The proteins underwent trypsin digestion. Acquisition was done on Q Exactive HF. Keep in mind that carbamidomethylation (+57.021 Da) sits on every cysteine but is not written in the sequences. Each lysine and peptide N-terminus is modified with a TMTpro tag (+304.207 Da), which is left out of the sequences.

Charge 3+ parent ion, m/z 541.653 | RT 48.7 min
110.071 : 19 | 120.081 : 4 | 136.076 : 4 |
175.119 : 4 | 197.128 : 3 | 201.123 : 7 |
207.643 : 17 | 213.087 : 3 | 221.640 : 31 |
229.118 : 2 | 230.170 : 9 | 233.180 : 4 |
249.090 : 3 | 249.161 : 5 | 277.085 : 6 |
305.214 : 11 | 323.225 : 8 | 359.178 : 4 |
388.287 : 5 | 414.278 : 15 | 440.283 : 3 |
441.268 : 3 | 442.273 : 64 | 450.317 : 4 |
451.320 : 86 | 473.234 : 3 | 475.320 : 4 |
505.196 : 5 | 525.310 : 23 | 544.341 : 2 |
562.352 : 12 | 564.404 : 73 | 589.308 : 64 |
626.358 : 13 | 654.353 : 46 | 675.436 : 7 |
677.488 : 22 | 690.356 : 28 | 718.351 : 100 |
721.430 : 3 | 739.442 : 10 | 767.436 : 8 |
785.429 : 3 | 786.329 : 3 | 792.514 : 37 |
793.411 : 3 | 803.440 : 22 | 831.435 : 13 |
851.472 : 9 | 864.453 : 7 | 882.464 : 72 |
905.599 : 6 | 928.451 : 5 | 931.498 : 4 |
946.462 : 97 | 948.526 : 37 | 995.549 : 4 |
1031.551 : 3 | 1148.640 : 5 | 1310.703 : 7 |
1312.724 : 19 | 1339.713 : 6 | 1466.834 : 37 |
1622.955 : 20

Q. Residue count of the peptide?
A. Its length is 8 residues.

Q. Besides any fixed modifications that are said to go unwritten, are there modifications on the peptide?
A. Yes. On the peptide: oxidation on M2.

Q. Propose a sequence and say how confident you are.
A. HM(ox)EIDIIK - confident, 99%

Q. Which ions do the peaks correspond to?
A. 718.351 -> b3, 946.462 -> b5, 451.320 -> y1, 564.404 -> y2, 882.464 -> b5-CH4SO, 589.308 -> b2, 442.273 -> b1, 654.353 -> b3-CH4SO, 792.514 -> y4, 221.640 -> b1++, 690.356 -> a3, 525.310 -> b2-CH4SO, 803.440 -> a4, 677.488 -> y3, 110.071 -> immonium H, 414.278 -> a1, 831.435 -> b4, 305.214 -> cleaved tag, 767.436 -> b4-CH4SO, 201.123 -> internal-ID-CO, 277.085 -> internal-M(ox)E, 905.599 -> y5, 928.451 -> b5-H2O, 505.196 -> internal-M(ox)EID, 995.549 -> b6-CH4SO, 249.090 -> internal-M(ox)E-CO, 229.118 -> internal-ID

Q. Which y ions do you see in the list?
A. y1, y2, y3, y4 and y5.

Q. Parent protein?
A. Similar to Vacuolar protein sorting 26 homolog (VPS26 protein homolog), isoform CRA_a (Vps26b, M0R4K2), residues 204 to 211 (shared; other genes: 1).

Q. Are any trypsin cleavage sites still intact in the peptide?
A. No site was missed.